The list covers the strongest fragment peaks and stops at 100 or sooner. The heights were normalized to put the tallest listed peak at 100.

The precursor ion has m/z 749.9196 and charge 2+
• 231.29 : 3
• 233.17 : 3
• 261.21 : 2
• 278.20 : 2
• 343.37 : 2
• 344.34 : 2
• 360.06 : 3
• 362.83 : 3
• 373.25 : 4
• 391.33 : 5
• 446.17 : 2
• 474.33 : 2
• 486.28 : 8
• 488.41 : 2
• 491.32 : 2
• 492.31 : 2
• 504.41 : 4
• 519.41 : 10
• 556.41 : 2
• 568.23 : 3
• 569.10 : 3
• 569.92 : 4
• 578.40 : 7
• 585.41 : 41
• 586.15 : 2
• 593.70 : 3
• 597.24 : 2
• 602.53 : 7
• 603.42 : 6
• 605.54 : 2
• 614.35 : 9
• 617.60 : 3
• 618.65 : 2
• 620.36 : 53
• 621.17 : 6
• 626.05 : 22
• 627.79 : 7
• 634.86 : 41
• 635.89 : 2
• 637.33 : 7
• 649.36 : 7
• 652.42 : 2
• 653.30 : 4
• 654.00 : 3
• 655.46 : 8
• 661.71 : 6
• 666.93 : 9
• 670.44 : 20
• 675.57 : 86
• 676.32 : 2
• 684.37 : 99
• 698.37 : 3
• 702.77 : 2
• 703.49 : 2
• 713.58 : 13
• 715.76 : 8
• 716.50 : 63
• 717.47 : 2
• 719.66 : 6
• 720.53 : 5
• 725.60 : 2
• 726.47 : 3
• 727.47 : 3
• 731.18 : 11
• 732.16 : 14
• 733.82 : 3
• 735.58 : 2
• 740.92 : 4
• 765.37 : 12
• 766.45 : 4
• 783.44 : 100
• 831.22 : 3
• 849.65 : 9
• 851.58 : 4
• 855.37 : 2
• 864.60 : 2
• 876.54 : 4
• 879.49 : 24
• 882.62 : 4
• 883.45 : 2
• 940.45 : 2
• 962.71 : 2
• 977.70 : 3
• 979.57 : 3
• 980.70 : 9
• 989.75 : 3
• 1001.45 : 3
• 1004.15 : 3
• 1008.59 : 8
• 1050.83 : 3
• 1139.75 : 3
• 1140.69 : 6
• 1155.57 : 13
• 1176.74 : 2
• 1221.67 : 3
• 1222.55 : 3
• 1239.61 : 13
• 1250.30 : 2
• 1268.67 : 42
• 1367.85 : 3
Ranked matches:
#1 KYNLTYPQFLVL (0.99)
PTMs: none | Formula: C74H111N15O18 | Theoretical neutral mass: 1497.8232 Da | Precursor error: +1.0 ppm | Matched intensity: 61% | Cleavages seen: 7 of 11 | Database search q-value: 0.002 | Source protein: HTH-type transcriptional regulator MgrA (mgrA, P0C1S0) | Organism: Staphylococcus aureus | Termini: one end was not made by the enzyme
What each peak is: y2 +VL (231.29), y3 +L (344.34), y6 +PQF (716.50), y7 +Y (879.49), y8 +T (980.70), b4 (519.41), b5 +T (620.36), b6 +Y (783.44), b8 +PQ (1008.59), b9 +F (1155.57), b10 +L (1268.67), b10^2 (634.86), b11 +V (1367.85), b11^2 (684.37), b6-18 (765.37), b10-18^2 (626.05), b11-18^2 (675.57), b5+i (621.17), y6+i (717.47)

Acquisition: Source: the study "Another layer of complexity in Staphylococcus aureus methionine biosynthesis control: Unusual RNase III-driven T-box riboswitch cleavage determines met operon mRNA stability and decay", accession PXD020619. This sample is of Staphylococcus aureus subsp. aureus str. Newman origin. The digest was prepared with trypsin. Fragmentation was carried out by CID. Fragments were measured at unit resolution, so match them within 0.5 m/z.